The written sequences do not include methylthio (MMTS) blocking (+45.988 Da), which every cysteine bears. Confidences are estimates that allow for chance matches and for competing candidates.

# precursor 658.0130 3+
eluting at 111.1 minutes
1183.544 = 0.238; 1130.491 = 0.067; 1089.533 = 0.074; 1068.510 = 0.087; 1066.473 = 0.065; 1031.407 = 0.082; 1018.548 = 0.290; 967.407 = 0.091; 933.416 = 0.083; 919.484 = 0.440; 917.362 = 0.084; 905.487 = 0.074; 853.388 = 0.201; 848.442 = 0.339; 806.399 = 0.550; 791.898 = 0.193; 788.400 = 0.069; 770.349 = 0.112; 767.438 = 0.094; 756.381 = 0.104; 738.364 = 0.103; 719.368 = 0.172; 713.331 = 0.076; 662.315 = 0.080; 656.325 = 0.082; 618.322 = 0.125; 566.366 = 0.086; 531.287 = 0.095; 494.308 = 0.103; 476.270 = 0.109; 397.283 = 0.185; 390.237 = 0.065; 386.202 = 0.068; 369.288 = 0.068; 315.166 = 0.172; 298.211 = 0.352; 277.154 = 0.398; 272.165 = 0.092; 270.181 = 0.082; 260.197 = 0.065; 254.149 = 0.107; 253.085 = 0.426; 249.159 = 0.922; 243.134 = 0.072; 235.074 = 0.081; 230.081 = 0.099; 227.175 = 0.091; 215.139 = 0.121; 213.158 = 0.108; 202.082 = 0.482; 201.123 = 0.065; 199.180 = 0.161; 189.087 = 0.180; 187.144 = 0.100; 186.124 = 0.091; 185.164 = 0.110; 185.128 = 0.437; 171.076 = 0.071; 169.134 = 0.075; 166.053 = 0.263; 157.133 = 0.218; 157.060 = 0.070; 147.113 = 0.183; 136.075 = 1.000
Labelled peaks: 136.075 Y immonium; 147.113 y1; 249.159 a2; 260.197 y2; 277.154 b2; 298.211 int. LLA; 390.237 b3; 476.270 y4; 656.325 y11++; 738.364 y6; 756.381 y13++; 791.898 y14++; 848.442 y15++; 853.388 y7; 1068.510 y9; 1183.544 y10
Proposed sequence: YLLASLKDSKDFDESLK
Assignment confidence: 0.99
Other possibilities: nothing close
PTMs: none
Calculated mass: 1971.0201 Da
Error: -1.5 ppm
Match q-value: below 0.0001
From protein: 26S proteasome regulatory subunit RPN9 (RPN9, Q04062)

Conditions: Source species: Saccharomyces cerevisiae. The protein sample was treated with trypsin for digestion. Instrument: Q Exactive.